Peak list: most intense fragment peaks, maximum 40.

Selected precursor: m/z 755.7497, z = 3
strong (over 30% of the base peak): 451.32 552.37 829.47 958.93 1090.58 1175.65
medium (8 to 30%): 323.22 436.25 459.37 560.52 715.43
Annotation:
1175.65,b8
1090.58,y6
552.37,y2
451.32,y1
829.47,y4
715.43,y3
436.25,b1
Potential peptides: {"(tmtpro)-MLRLGNADNFNYTK(tmtpro)": 0.90}
Explained intensity: 70%
Cleavages seen: 6 of 13
From protein: Unconventional myosin-Va (MYO5A, Q9Y4I1)
Protein positions: 276-289
Protein's organism: Homo sapiens

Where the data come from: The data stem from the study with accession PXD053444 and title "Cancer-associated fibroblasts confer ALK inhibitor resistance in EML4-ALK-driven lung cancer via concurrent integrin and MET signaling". Organism(s): Homo sapiens. Conditions of this sample: run type: fraction series; extract: whole proteome (no phospho-enrichment); tmt channels: vehicle (DMSO) or ALK inhibitor (AL1), monoculture or coculture with fibroblasts, 4 replicates each; fraction: 02. Digestion was done with trypsin. Spectrometer: Q Exactive.